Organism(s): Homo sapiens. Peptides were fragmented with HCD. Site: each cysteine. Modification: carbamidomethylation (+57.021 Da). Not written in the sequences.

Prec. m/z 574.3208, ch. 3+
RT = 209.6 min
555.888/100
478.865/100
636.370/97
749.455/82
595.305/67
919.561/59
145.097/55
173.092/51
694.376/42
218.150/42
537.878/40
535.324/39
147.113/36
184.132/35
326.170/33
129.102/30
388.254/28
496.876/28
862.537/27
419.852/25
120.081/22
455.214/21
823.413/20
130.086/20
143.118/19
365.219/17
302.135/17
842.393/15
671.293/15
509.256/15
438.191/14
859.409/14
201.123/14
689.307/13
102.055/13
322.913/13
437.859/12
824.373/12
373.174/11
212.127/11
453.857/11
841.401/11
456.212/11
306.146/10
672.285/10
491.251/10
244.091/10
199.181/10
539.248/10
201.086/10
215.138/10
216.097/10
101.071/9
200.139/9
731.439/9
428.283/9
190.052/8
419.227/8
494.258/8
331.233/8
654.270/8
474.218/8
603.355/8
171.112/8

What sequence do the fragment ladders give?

Precursor: m/z 574.3208; charge: 3+; neutral mass: 1719.941 Da.

y series, read from the C-terminus, starting from water plus a proton (19.018):
y1 147.113: +128.095 = K
y2 218.150: +71.037 = A
y3 331.233: +113.083 = L/I
y4 388.254: +57.021 = G
y5 535.324: +147.070 = F
y6 636.370: +101.046 = T
y7 749.455: +113.085 = L/I
y8 862.537: +113.082 = L/I
y9 919.561: +57.024 = G
Gap from the last y ion to MH+: 801.39 = a gap that this step does not resolve

b series, reading in from the N-terminus, initial value a proton (1.007):
b2 173.092: +172.085 = a mass that would fit A + T
b3 302.135: +129.043 = E
b4 373.174: +71.039 = A
b5 474.218: +101.044 = T
b7 689.307: +215.089 = a mass that would fit N + T, or Q + S
b9 859.409: +170.102 = a mass that would fit A + V, or G + L/I

Joining the ladders at b 689.307 and y 919.561: 113.09 = L/I

The steps fix [gap 172.085]EAT[gap 215.089]LGLLTFGLAK, where a mass stands for residues that they leave open. Any L could be I.

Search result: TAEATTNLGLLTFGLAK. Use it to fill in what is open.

The gap of 172.085 is TA, calculated 172.085.
The gap of 215.089 is TN, calculated 215.091.
Total: 1719.941 Da calculated, 1719.941 Da from the precursor.

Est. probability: 0.99
Interpreted peaks: 102.055: Imm-E | 120.081: Imm-F | 129.102: y1-H2O+ | 130.086: y1-NH3+ | 143.118: int. LG-CO | 145.097: a2+ | 147.113: y1+ | 171.112: int. LG | 173.092: b2+ | 200.139: y2-H2O+ | 201.086: int. AE | 201.123: y2-NH3+ | 215.138: int. LT | 216.097: int. TN | 218.150: y2+ | 302.135: b3+ | 306.146: int. TFG | 331.233: y3+ | 373.174: b4+ | 388.254: y4+ | 419.227: int. LTFG | 456.212: b5-H2O+ | 474.218: b5+ | 535.324: y5+ | 636.370: y6+ | 671.293: b7-H2O+ | 672.285: b7-NH3+ | 689.307: b7+ | 731.439: y7-H2O+ | 749.455: y7+ | 841.401: b9-H2O+ | 842.393: b9-NH3+ | 859.409: b9+ | 862.537: y8+ | 919.561: y9+